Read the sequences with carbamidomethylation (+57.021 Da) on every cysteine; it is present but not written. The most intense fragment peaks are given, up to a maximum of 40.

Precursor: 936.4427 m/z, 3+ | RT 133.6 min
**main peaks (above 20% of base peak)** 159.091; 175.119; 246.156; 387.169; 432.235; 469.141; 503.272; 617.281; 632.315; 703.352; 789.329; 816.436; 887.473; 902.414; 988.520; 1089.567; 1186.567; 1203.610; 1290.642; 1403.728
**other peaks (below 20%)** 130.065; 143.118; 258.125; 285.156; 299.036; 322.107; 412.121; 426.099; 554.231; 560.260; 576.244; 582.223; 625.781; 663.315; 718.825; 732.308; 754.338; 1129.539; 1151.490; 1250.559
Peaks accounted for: 175.119: y1 +R, 560.260: y4 +PQC, 617.281: y5 +G, 732.308: y6 +D, 789.329: y7 +G, 902.414: y8 +I, 1129.539: y10 +NI, 1186.567: y11 +G, 663.315: b6, 1151.490: b10, 576.244: b10++, 1250.559: b11 +V, 625.781: b11++, 718.825: b12++ +W, 754.338: b13++ +A, 258.125: int. WA, 285.156: int. LGN, 159.091: Imm-W
Best candidate: SPHQNVCEQAVWALGNIIGDGPQCR as its M+1 isotope (confidence 0.90)
Elemental formula: C118H184N38O38S2; Calculated monoisotopic mass: 2805.3075 Da; Intensity explained: 43%; Cleavages seen: 13 of 24

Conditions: Sample organism: Homo sapiens. Fragmentation method: HCD.